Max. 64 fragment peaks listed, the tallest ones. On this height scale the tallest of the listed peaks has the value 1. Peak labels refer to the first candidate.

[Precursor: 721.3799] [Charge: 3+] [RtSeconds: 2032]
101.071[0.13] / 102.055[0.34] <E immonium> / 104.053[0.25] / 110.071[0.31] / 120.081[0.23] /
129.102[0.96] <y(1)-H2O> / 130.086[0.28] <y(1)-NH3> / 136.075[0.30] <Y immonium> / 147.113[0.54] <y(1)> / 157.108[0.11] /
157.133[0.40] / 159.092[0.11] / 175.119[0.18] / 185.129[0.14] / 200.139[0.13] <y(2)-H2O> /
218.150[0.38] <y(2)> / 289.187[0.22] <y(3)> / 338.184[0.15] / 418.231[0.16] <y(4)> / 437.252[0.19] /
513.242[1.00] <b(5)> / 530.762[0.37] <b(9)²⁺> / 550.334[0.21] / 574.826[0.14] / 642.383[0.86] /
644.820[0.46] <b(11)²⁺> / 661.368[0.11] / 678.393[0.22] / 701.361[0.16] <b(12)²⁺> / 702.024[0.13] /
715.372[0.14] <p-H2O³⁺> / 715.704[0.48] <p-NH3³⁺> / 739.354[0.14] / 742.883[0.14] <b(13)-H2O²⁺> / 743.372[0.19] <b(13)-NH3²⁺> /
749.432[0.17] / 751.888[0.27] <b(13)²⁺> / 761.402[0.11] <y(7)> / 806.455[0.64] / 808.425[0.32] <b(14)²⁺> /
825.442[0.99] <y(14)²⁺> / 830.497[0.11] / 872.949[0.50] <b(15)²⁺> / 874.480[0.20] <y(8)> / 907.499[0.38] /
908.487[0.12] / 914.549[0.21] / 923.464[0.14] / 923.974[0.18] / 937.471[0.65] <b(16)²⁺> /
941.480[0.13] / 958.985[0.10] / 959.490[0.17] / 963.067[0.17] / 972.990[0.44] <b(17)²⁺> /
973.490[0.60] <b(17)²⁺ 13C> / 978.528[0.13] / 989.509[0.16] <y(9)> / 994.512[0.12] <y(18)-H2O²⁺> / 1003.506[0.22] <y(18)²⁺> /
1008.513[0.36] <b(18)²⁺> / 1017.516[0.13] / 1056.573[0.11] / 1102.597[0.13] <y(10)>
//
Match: RPGSDLRYDLDITLEEAAK
Estimated confidence: 90%
Could also be: n/a
PTMs: none
Precursor mass error: +7.6 ppm
Cleavages seen: 12 of 18
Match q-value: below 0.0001
Source protein: Chaperone protein DnaJ (dnaJ, B2UL09)
Species: Akkermansia muciniphila
Precursor neutral mass: 2161.118 Da

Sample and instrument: Taxon: Akkermansia muciniphila ATCC BAA-835. The peptides result from digestion with trypsin. Acquired on Orbitrap Exploris 480 with HCD.